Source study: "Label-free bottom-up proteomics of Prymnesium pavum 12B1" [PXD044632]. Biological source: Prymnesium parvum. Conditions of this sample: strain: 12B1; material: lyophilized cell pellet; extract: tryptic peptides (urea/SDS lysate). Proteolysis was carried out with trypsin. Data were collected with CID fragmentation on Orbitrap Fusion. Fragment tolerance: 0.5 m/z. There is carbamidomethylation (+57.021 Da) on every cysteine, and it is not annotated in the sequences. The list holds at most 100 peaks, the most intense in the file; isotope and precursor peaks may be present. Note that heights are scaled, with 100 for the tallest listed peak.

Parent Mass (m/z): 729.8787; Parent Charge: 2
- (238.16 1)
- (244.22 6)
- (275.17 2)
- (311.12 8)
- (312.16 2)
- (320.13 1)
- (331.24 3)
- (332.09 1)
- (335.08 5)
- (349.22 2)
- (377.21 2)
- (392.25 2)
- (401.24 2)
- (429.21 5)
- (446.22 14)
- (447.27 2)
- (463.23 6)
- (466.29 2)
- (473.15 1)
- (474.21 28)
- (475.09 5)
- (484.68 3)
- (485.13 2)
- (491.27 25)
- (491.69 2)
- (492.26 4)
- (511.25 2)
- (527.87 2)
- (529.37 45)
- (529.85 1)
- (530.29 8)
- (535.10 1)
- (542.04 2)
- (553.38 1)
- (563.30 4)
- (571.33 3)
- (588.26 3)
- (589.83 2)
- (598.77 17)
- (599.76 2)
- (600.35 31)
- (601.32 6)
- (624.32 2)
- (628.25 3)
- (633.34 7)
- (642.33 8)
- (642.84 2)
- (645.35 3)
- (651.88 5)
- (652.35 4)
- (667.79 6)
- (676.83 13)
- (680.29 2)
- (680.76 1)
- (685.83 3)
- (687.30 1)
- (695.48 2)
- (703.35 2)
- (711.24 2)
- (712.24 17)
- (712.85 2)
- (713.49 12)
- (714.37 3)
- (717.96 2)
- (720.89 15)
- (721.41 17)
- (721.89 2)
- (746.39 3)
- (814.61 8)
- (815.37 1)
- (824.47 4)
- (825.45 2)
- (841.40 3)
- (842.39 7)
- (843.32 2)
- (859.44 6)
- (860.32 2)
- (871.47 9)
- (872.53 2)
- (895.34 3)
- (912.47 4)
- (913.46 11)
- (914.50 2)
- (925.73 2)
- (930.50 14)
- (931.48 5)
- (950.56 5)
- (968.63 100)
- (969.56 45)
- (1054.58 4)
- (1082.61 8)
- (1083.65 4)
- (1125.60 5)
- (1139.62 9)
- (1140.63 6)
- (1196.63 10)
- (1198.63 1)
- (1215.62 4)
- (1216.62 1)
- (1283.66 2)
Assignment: VGYGNPGTLAPTSPK, 0.99
Modifications: none
Monoisotopic mass: 1457.7514 Da
Mass error: -5.9 ppm
Matched intensity: 67%
Cleavages seen: 11 of 14
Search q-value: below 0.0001
Protein's organism: Prymnesium parvum
Ions assigned: 244.22 -> y(2); 331.24 -> y(3); 377.21 -> b(4); 463.23 -> a(5); 474.21 -> b(5)-NH3; 475.09 -> b(5)-NH3 isotope; 491.27 -> b(5); 529.37 -> y(5); 571.33 -> b(6)-NH3; 588.26 -> b(6); 600.35 -> y(6); 601.32 -> y(6) isotope; 628.25 -> b(7)-NH3; 645.35 -> b(7); 651.88 -> y(13)^2+; 713.49 -> y(7); 714.37 -> y(7) isotope; 720.89 -> precursor-H2O^2+; 746.39 -> b(8); 814.61 -> y(8); 841.40 -> b(9)-H2O; 842.39 -> b(9)-NH3; 843.32 -> b(9)-NH3 isotope; 859.44 -> b(9); 860.32 -> b(9) isotope; 871.47 -> y(9); 872.53 -> y(9) isotope; 912.47 -> b(10)-H2O; 913.46 -> b(10)-NH3; 914.50 -> b(10)-NH3 isotope; 930.50 -> b(10); 931.48 -> b(10) isotope; 950.56 -> y(10)-H2O; 968.63 -> y(10); 969.56 -> y(10) isotope; 1082.61 -> y(11); 1083.65 -> y(11) isotope; 1139.62 -> y(12); 1140.63 -> y(12) isotope; 1215.62 -> b(13); 1216.62 -> b(13) isotope